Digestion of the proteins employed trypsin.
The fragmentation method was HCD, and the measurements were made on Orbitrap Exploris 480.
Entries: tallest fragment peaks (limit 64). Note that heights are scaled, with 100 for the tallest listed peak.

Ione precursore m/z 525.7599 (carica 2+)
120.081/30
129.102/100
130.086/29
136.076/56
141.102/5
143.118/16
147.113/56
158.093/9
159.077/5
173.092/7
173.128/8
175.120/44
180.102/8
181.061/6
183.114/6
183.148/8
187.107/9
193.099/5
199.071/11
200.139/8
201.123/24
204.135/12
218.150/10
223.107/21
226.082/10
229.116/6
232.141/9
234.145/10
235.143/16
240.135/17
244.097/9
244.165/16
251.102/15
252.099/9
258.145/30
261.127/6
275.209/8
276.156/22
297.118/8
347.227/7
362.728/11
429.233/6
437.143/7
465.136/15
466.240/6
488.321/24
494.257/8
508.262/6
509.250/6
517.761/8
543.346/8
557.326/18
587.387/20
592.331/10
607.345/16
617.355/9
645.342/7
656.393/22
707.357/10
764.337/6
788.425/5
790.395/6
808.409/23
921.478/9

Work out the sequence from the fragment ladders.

Since the precursor at m/z 525.7599 has charge 2+, its neutral mass is 1049.505 Da.

y series read C-terminus first; origin at water plus a proton (19.018):
y1 147.113: +128.095 = K
y2 234.145: +87.032 = S
y3 347.227: +113.082 = L/I
y4 494.257: +147.030 = M(+15.99)
y5 607.345: +113.088 = L/I
y ion 921.478: +314.133 = a gap that may be Q + W (this step gives no order)
Spacing between the final y ion and MH+: 129.03 = E

The steps fix E[314.133 Da]LM(+15.99)LSK, where a mass stands for residues that they leave open. L stands for leucine or isoleucine, which have the same mass.

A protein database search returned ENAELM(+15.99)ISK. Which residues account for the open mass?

The gap of 314.133 is NAE, calculated 314.123.
Its calculated mass is 1049.506 Da, and the precursor gives 1049.505.

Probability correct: 99%
Peaks accounted for: 147.11 y1, 234.15 y2, 347.23 y3, 494.26 y4, 607.35 y5, 921.48 y8, 244.10 b2, 129.10 y1-H2O, 130.09 y1-NH3, 543.35 y5-CH4SO, 790.40 y7-NH3, 226.08 b2-H2O, 297.12 b3-H2O
Likely also present: KTVEVVLTDTSEKK (3+), giving 275.21 y2, 557.33 b5, 592.33 y5, 656.39 b6, 707.36 y6, 808.41 y7